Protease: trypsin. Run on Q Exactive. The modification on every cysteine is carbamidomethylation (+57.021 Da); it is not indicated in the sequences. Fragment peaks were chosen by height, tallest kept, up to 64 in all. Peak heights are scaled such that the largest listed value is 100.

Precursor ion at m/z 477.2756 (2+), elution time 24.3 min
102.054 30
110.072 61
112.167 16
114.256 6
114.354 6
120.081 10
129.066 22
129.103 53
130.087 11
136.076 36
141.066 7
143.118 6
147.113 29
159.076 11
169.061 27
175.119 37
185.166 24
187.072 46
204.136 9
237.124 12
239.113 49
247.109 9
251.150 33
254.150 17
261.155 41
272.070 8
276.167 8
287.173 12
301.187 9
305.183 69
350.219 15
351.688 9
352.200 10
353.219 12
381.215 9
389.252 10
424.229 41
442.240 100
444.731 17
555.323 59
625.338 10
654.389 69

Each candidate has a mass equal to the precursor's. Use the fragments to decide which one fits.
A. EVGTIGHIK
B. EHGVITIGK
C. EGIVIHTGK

Select C (EGIVIHTGK). In terms of matched b and y ions, the counts are 1 for A, 2 for B and 7 for C.

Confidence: 99%
Interpreted peaks: 102.054 a1; 110.072 imm. H; 129.103 y1-H2O; 130.087 y1-NH3; 147.113 y1; 159.076 a2; 169.061 b2-H2O; 187.072 b2; 204.136 y2; 239.113 int HT; 251.150 int IH; 287.173 y3-H2O; 305.183 y3; 350.219 int VIH; 352.200 int IHT; 381.215 b4-H2O; 424.229 y4-H2O; 442.240 y4; 555.323 y5; 654.389 y6